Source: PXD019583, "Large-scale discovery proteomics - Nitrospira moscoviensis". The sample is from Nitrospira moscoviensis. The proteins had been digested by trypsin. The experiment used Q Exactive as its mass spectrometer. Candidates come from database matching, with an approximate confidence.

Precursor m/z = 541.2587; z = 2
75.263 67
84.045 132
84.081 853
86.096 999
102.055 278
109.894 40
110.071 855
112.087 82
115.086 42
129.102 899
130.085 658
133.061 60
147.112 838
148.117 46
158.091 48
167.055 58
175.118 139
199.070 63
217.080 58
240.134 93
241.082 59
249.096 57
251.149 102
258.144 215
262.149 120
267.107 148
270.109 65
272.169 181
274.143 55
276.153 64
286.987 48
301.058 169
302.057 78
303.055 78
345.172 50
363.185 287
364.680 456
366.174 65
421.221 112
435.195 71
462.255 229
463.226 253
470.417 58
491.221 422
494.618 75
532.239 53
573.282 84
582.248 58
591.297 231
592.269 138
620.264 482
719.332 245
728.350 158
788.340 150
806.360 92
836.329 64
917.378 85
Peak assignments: a1 = 84.045 | imm(K-NH3) = 84.081 | imm(L/I) = 86.096 | imm(E) = 102.055 | imm(H) = 110.071 | y1-H2O = 129.102 | y1-NH3 = 130.085 | y1 = 147.112 | y1 iso1 = 148.117 | SE-H2O internal = 199.070 | SE internal = 217.080 | b2 = 241.082 | HE-H2O internal = 249.096 | IH internal = 251.149 | y2-H2O = 258.144 | HE internal = 267.107 | y2 = 276.153 | y3-H2O = 345.172 | y3 = 363.185 | y6^2 = 364.680 | HEV internal = 366.174 | y7^2 = 421.221 | y4 = 462.255 | a4 = 463.226 | b4 = 491.221 | y5-H2O = 573.282 | y5 = 591.297 | a5 = 592.269 | b5 = 620.264 | b6 = 719.332 | y6 = 728.350 | b7 = 806.360
Assignment: [Gln->pyro-Glu]-QEIHEVSEK [very strong, 99%]
Backbone bonds with an ion: 7 of 8; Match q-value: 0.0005; From protein: Uncharacterized protein (NITMOv2_4420, A0A0K2GIM0); Observed mass: 1080.503 Da